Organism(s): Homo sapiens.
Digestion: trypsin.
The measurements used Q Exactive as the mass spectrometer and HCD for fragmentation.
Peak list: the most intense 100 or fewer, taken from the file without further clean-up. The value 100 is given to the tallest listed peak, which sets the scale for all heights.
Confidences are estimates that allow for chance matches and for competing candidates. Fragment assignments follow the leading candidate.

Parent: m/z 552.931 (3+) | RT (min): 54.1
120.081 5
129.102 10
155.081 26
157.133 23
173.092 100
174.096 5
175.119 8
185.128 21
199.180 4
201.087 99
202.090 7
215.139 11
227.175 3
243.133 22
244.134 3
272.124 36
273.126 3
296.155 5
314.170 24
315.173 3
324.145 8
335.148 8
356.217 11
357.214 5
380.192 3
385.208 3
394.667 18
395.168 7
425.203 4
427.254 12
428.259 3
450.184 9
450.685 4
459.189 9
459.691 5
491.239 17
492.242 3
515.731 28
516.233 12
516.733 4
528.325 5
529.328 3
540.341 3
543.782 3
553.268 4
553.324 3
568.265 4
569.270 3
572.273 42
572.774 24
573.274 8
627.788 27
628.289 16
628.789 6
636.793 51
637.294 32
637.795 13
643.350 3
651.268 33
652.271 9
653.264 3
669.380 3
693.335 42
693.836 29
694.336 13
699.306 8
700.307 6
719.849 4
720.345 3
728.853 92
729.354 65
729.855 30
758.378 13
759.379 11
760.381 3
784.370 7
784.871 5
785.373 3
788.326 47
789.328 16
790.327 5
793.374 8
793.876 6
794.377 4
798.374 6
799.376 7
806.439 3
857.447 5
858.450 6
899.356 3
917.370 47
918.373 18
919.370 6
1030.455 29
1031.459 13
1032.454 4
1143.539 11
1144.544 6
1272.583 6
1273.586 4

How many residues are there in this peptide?
Residues: 14.

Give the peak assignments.
175.119  y1 +R
335.148  y2 +C[+57.0215]
491.239  y4 +GV
651.268  y5 +C[+57.0215]
788.326  y6 +H
394.667  y6²⁺
917.370  y7 +E
459.189  y7²⁺
1030.455  y8 +L
515.731  y8²⁺
1143.539  y9 +L
572.273  y9²⁺
1272.583  y10 +E
636.793  y10²⁺
693.335  y11²⁺ +L
728.853  y12²⁺ +A
793.374  y13²⁺ +E
201.087  b2 +AE
272.124  b3 +A
385.208  b4 +L
899.356  y7-H2O
450.184  y7-H2O²⁺
627.788  y10-H2O²⁺
719.849  y12-H2O²⁺
784.370  y13-H2O²⁺
173.092  a2
357.214  a4
157.133  int(AL-CO)
185.128  int(AL)
199.180  int(LL-CO)
215.139  int(LE-CO)
227.175  int(LL)
243.133  int(LE)
314.170  int(EAL)
356.217  int(LEL)
380.192  int(LEH)
427.254  int(ALEL)
174.096  a2 iso1
202.090  b2 iso1
273.126  b3 iso1
315.173  int(EAL) iso1
395.168  y6²⁺ iso1
428.259  int(ALEL) iso1
450.685  y7-H2O²⁺ iso1
459.691  y7²⁺ iso1
492.242  y4 iso1
516.233  y8²⁺ iso1
516.733  y8²⁺ iso2
572.774  y9²⁺ iso1
573.274  y9²⁺ iso2
628.289  y10-H2O²⁺ iso1
628.789  y10-H2O²⁺ iso2
637.294  y10²⁺ iso1
637.795  y10²⁺ iso2
652.271  y5 iso1
693.836  y11²⁺ iso1
694.336  y11²⁺ iso2
720.345  y12-H2O²⁺ iso1
729.354  y12²⁺ iso1
729.855  y12²⁺ iso2
784.871  y13-H2O²⁺ iso1
785.373  y13-H2O²⁺ iso2
789.328  y6 iso1
790.327  y6 iso2
793.876  y13²⁺ iso1
794.377  y13²⁺ iso2
918.373  y7 iso1
919.370  y7 iso2
1031.459  y8 iso1
1032.454  y8 iso2
1144.544  y9 iso1
1273.586  y10 iso1

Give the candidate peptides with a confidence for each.
1. AEALELLEHC[+57.0215]GVC[+57.0215]R [0.99]

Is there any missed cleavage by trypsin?
No missed sites.

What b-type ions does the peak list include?
b2, b3 and b4.

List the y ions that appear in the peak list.
y1, y2, y4, y5, y6, y7, y8, y9, y10, y11, y12 and y13.

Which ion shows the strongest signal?
m/z 173.092 corresponds to a2, i.e. the first 2 residues (AE), charge 1+, minus CO.